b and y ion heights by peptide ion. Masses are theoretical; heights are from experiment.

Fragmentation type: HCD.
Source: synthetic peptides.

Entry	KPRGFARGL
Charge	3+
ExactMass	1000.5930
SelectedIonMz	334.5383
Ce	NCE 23
132.102=1 [y1]
189.123=1 [y2]
329.195=14 [b6 2+]
388.730=1 [y7 2+]
416.262=1 [y4]
437.256=100 [y8 2+]
563.330=1 [y5]
620.352=1 [y6]

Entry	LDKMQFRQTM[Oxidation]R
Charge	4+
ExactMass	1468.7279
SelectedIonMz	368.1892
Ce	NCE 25
175.119=8 [y1]
229.118=2 [b2]
322.154=1 [y2]
354.185=2 [y5 2+]
414.546=23 [y9 3+]
427.719=9 [y6 2+]
452.889=100 [y10 3+]
460.245=8 [b7 2+]
491.748=20 [y7 2+]
551.261=1 [y4]
557.268=78 [y8 2+]
621.316=1 [y9 2+]

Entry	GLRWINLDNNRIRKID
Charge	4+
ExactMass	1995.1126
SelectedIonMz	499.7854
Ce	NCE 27
134.045=99 [y1]
171.113=20 [b2]
247.129=7 [y2]
327.214=9 [b3]
343.537=8 [y8 3+]
419.574=11 [y10 3+]
513.293=26 [b4]
514.802=31 [y8 2+]
572.315=71 [y9 2+]
609.343=40 [y14 3+]
626.377=27 [b5]
628.857=74 [y10 2+]
685.879=100 [y11 2+]
740.420=20 [b6]

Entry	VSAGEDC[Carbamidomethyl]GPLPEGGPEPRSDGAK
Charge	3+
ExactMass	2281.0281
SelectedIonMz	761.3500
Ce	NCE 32
147.113=7 [y1]
187.108=12 [b2]
218.150=2 [y2]
275.171=17 [y3]
315.166=2 [b4]
365.696=3 [y7 2+]
478.743=3 [y9 2+]
507.254=3 [y10 2+]
535.765=12 [y11 2+]
600.286=6 [y12 2+]
648.813=100 [y13 2+]
705.355=8 [y14 2+]
730.384=24 [y7]
753.881=17 [y15 2+]
776.288=3 [b8]
782.392=35 [y16 2+]
862.407=20 [y17 2+]
919.921=12 [y18 2+]
956.480=11 [y9]
984.442=3 [y19 2+]
1012.953=10 [y20 2+]
1048.471=7 [y21 2+]
1070.522=22 [y11]
1091.987=5 [y22 2+]
1199.565=6 [y12]
1296.618=54 [y13]
1409.702=3 [y14]
1506.755=3 [y15]

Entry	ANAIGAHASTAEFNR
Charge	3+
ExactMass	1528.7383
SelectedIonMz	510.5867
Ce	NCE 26
175.119=2 [y1]
186.087=38 [b2]
218.619=1 [y3 2+]
257.124=23 [b3]
283.140=1 [y4 2+]
289.162=2 [y2]
318.659=1 [y5 2+]
353.685=1 [b8 2+]
369.182=1 [y6 2+]
370.208=2 [b4]
397.201=1 [b9 2+]
427.230=1 [b5]
436.230=8 [y3]
498.267=1 [b6]
516.747=20 [y9 2+]
552.265=6 [y10 2+]
565.273=8 [y4]
580.776=100 [y11 2+]
635.326=1 [b7]
636.310=6 [y5]
637.318=58 [y12 2+]
672.836=83 [y13 2+]
678.321=1 [b14 2+]
729.858=14 [y14 2+]
737.358=4 [y6]
824.390=12 [y7]
895.427=11 [y8]
1032.486=2 [y9]
1160.544=1 [y11]

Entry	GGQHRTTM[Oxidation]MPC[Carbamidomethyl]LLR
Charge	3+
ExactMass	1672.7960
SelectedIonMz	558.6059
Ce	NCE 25
115.050=6 [b2]
175.119=38 [y1]
243.109=3 [b3]
268.638=5 [b5 2+]
288.203=5 [y2]
319.162=6 [b6 2+]
329.689=42 [y5 2+]
369.686=16 [b7 2+]
380.168=5 [b4]
395.209=6 [y6 2+]
401.287=4 [y3]
443.203=63 [b8 2+]
468.727=3 [y7 2+]
508.724=43 [b9 2+]
519.251=2 [y8 2+]
536.269=8 [b5]
557.250=4 [b10 2+]
561.318=13 [y4]
569.774=2 [y9 2+]
637.265=5 [b11 2+]
647.825=26 [y10 2+]
658.370=100 [y5]
693.807=7 [b12 2+]
716.354=56 [y11 2+]
738.364=3 [b7]
780.384=5 [y12 2+]
789.411=15 [y6]
808.895=5 [y13 2+]
885.400=5 [b8]
936.446=5 [y7]
1016.440=6 [b9]

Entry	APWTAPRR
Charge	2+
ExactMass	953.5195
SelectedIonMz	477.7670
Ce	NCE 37
169.097=26 [b2]
175.119=57 [y1]
250.159=3 [y4 2+]
300.682=5 [y5 2+]
355.176=7 [b3]
393.722=25 [y6 2+]
428.273=18 [y3]
442.248=100 [y7 2+]
456.224=6 [b4]
499.310=16 [y4]
527.261=1 [b5]
600.358=39 [y5]
780.415=6 [b7]
786.437=29 [y6]
883.490=2 [y7]

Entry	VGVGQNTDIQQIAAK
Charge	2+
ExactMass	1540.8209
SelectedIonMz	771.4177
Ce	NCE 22
147.113=27 [y1]
157.097=12 [b2]
218.150=42 [y2]
256.166=15 [b3]
289.187=92 [y3]
313.187=19 [b4]
402.271=24 [y4]
441.246=34 [b5]
530.330=19 [y5]
555.289=15 [b6]
615.328=30 [y11 2+]
643.839=60 [y12 2+]
656.336=14 [b7]
658.388=44 [y6]
693.373=72 [y13 2+]
721.884=48 [y14 2+]
884.447=24 [b9]
886.499=55 [y8]
987.547=41 [y9]
1012.506=13 [b10]
1101.590=100 [y10]
1140.564=17 [b11]
1229.648=19 [y11]
1253.648=34 [b12]
1286.670=37 [y12]
1395.723=18 [b14]

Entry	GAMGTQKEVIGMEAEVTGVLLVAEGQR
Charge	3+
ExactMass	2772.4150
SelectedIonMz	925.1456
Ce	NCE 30
175.119=17 [y1]
245.124=1 [y4 2+]
303.178=6 [y2]
317.128=2 [b4]
360.199=47 [y3]
418.175=6 [b5]
489.242=41 [y4]
536.776=12 [b11 2+]
546.234=5 [b6]
560.279=77 [y5]
602.297=10 [b12 2+]
659.347=100 [y6]
666.818=27 [b13 2+]
674.329=6 [b7]
702.336=27 [b14 2+]
766.858=36 [b15 2+]
772.431=87 [y7]
803.372=13 [b8]
816.392=14 [b16 2+]
866.916=15 [b17 2+]
885.515=91 [y8]
895.427=12 [b18 2+]
902.440=31 [b9]
944.961=9 [b19 2+]
984.584=26 [y9]
1001.503=8 [b20 2+]
1015.524=58 [b10]
1041.605=93 [y10]
1072.546=25 [b11]
1142.653=97 [y11]
1203.586=21 [b12]
1241.721=25 [y12]
1332.629=11 [b13]
1370.764=13 [y13]
1403.666=8 [b14]
1441.801=8 [y14]
1532.708=10 [b15]
1631.777=3 [b16]

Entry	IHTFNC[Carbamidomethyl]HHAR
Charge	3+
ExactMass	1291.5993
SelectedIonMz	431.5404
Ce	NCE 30
175.119=80 [y1]
246.156=56 [y2]
251.150=83 [b2]
260.641=14 [y4 2+]
383.215=100 [y3]
397.677=20 [y6 2+]
471.212=46 [y7 2+]
520.274=21 [y4]
521.735=86 [y8 2+]
794.347=51 [y6]

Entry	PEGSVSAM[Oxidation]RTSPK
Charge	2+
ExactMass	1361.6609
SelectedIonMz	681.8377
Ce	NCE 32
227.103=57 [b2]
244.166=75 [y2]
284.124=53 [b3]
371.156=49 [b4]
568.790=57 [y11 2+]
893.451=100 [y8]
1119.510=61 [b11]
1136.573=71 [y11]